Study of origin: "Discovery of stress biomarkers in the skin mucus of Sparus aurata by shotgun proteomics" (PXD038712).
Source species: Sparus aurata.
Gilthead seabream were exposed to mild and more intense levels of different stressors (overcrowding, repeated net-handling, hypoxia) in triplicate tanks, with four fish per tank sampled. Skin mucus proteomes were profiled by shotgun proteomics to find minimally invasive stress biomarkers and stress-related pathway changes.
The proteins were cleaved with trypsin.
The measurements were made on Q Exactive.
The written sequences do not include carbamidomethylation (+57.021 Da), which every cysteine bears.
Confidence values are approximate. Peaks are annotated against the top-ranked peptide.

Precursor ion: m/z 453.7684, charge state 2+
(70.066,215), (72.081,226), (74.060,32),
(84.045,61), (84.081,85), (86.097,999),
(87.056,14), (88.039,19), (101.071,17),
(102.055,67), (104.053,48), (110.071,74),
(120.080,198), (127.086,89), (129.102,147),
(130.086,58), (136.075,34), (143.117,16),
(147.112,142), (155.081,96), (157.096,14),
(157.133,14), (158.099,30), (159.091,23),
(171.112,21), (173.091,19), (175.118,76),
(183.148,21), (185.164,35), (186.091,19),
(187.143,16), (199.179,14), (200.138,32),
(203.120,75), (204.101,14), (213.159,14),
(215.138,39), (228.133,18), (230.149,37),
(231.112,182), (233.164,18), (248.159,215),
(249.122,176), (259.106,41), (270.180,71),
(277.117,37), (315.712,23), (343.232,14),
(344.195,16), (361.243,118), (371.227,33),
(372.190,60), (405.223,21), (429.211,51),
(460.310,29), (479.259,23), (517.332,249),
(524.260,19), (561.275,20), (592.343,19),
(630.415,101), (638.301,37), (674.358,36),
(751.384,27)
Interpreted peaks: [(147.112, "y1 +K"), (248.159, "y2 +T"), (361.243, "y3 +I"), (460.310, "y4 +V"), (517.332, "y5 +G"), (630.415, "y6 +L"), (315.712, "y6 2+"), (277.117, "b2 +EF"), (129.102, "y1-H2O"), (130.086, "y1-NH3"), (230.149, "y2-H2O"), (343.232, "y3-H2O"), (259.106, "b2-H2O"), (372.190, "b3-H2O"), (429.211, "b4-H2O"), (102.055, "a1"), (249.122, "a2"), (143.117, "int LG-CO"), (157.096, "int GV"), (171.112, "int LG"), (185.164, "int VI-CO"), (187.143, "int IT-CO"), (213.159, "int VI"), (215.138, "int IT"), (270.180, "int LGV"), (371.227, "int GVIT"), (72.081, "immonium V"), (74.060, "immonium T"), (84.045, "immonium E-H2O"), (84.081, "immonium K-NH3"), (86.097, "immonium L/I"), (120.080, "immonium F")]
Candidate sequences:
#1 EFLGVITK | 99%
Modifications: none
Mass error: +0.0 ppm
Cleavages seen: 6 of 7
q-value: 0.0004
Species: Sparus aurata
Observed mass: 905.522 Da
Order not fixed by the main ion series: E1-F2